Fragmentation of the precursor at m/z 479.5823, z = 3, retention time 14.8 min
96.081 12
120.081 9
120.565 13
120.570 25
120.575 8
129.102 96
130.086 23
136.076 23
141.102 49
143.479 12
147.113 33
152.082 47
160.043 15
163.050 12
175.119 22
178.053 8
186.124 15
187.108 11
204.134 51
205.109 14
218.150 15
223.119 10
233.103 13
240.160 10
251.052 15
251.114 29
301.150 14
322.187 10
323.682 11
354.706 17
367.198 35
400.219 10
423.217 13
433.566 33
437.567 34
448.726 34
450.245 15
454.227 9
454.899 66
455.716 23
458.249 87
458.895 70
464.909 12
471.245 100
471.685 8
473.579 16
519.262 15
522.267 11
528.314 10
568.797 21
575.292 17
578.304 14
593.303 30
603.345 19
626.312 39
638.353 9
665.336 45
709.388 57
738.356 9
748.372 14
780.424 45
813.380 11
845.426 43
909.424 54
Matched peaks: y1 at 175.12; y2 at 322.19; y3 at 450.25; y4 at 578.30; y5 at 665.34; y7 at 909.42; y8 2+ at 519.26; y9 2+ at 568.80; y10 2+ at 626.31; b2 at 301.15; b3 at 400.22; b4 at 528.31; y6-CH4SO at 748.37; y7-CH4SO at 845.43; precursor-CH4SO 3+ at 458.25; precursor-H2O 3+ at 473.58; Imm-F at 120.08
Top hit: K[+57.0215]DVKPM[+15.9949]SQQFR
ID confidence: 0.65
Runners-up: [+57.0215]-KDVKPM[+15.9949]SQQFR (prob. 0.25)
Source protein: Zinc finger protein sdc-3 (sdc-3, P34706); Observed mass: 1435.725 Da

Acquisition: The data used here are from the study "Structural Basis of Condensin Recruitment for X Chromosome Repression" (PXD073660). This one is from Caenorhabditis elegans. Experimental condition: treatment: BS3 cross-linking; dose: 0.5 mM BS3; extract: in-gel trypsin digest of cross-linked bands. Peptides were produced with trypsin as the protease. These spectra were measured on Orbitrap Ascend.